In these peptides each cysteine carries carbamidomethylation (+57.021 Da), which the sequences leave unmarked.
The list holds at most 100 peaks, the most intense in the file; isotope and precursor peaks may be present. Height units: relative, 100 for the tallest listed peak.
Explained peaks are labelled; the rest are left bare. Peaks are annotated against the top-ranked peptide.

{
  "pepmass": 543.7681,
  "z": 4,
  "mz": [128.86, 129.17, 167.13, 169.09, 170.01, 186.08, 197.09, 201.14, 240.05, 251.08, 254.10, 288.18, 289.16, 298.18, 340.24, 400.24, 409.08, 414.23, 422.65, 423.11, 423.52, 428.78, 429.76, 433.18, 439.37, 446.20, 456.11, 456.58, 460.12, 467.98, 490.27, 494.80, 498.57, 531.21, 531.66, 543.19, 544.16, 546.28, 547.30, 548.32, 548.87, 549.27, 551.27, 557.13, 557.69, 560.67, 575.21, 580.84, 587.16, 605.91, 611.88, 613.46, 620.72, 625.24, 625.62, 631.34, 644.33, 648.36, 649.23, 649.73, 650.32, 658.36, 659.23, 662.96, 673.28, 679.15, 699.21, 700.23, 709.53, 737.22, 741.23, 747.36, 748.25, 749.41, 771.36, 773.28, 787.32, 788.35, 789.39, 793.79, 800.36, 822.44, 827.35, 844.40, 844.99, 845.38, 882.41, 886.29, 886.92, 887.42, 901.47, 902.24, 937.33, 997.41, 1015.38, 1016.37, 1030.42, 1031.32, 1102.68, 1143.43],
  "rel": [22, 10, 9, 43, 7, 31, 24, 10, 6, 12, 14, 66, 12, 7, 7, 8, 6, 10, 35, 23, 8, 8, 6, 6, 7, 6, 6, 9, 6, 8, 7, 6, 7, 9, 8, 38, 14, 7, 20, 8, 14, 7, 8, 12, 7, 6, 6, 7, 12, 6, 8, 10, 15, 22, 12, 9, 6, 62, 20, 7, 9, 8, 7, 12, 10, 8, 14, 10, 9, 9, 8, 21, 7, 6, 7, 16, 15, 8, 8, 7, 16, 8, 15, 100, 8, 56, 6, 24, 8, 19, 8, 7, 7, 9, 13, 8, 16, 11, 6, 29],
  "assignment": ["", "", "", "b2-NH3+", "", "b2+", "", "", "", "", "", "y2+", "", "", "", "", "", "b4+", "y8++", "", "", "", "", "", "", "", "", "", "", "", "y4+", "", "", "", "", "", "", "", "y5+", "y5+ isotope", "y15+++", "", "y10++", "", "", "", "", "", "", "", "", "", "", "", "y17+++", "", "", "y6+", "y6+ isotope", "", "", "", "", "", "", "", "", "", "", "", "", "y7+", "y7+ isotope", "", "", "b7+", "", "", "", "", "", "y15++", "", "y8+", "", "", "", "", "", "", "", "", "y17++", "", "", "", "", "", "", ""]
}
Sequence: GQLDDSR[+0.9840]PSNEKPVTGSDLR (confidence 55%); GQLDDSRPSN[+0.9840]EKPVTGSDLR (confidence 35%)
The fragments leave the site open.
Measured neutral mass: 2171.043 Da

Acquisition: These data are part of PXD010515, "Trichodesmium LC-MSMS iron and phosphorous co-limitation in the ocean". The material is from Trichodesmium erythraeum IMS101. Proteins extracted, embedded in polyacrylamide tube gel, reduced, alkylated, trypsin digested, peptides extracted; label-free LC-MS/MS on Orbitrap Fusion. Sample details: strain: IMS101. Enzyme: trypsin. Recorded on Orbitrap Fusion. Fragment masses are of low resolution, good to about 0.5 m/z.